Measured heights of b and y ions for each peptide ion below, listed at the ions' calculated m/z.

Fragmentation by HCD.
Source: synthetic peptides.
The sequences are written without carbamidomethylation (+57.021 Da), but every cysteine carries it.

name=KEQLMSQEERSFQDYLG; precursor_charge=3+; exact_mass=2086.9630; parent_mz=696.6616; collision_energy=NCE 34
189.123 (37) y2
258.145 (7) b2
359.184 (2) b6²⁺
386.203 (7) b3
499.287 (12) b4
630.328 (15) b5
673.822 (5) b11²⁺
717.360 (4) b6
747.356 (7) b12²⁺
811.386 (11) b13²⁺
845.419 (2) b7
868.899 (100) b14²⁺
950.431 (13) b15²⁺
974.461 (3) b8
1103.504 (2) b9

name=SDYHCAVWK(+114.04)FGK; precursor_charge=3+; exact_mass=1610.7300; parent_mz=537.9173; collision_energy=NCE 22
147.113 (14) y1
203.066 (11) b2
204.134 (15) y2
297.174 (4) y4²⁺
332.113 (1) b5²⁺
351.203 (63) y3
367.632 (19) b6²⁺
390.214 (61) y5²⁺
417.166 (23) b7²⁺
439.748 (6) y6²⁺
503.188 (3) b4
510.206 (15) b8²⁺
555.282 (3) y8²⁺
593.341 (65) y4
623.811 (10) y9²⁺
631.275 (39) b9²⁺
663.219 (3) b5
704.809 (8) b10²⁺
705.343 (36) y10²⁺
733.320 (4) b11²⁺
734.256 (53) b6
762.856 (8) y11²⁺
779.420 (100) y5
833.325 (65) b7
878.488 (6) y6
1019.404 (10) b8

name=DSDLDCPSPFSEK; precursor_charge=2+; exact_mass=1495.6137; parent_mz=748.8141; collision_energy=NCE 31
147.113 (6) y1
203.066 (10) b2
276.155 (4) y2
318.093 (66) b3
363.187 (16) y3
431.177 (14) b4
476.216 (7) y8²⁺
510.256 (3) y4
546.204 (15) b5
590.271 (2) y10²⁺
607.309 (41) y5
694.341 (11) y6
706.235 (7) b6
791.393 (100) y7
890.320 (1) b8
951.424 (48) y8
1066.451 (63) y9
1179.535 (10) y10
1294.562 (5) y11